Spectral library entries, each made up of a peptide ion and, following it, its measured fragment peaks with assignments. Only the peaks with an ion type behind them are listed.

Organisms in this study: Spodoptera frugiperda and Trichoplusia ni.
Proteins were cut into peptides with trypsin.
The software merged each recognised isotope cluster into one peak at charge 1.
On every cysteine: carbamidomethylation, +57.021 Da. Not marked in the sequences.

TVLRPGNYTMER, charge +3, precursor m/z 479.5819
136.076   3 (imm Y), 173.129   29 (a2),
175.119   5 (y1), 201.123   4 (b2),
270.192   2 (internal-LR), 435.202   4 (y3),
536.250   5 (y4), 699.315   1 (y5),
738.426   5 (b7), 950.403   1 (y8-NH3),
967.431   17 (y8), 1106.509   1 (y9-NH3),
1123.532   4 (y9), 1219.599   9 (y10-NH3),
1236.616   100 (y10), 1335.684   15 (y11)
Confidence in the match: 99%

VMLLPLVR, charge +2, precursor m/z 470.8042
175.118   3 (y1), 203.121   41 (a2),
211.144   4 (internal-LP), 231.117   33 (b2),
242.665   4 (y4^2), 245.132   6 (internal-ML),
257.161   3 (y2-NH3), 344.201   6 (b3),
467.304   5 (y4-NH3), 484.325   71 (y4),
597.414   34 (y5), 710.493   100 (y6),
841.536   17 (y7)
Confidence in the match: 99%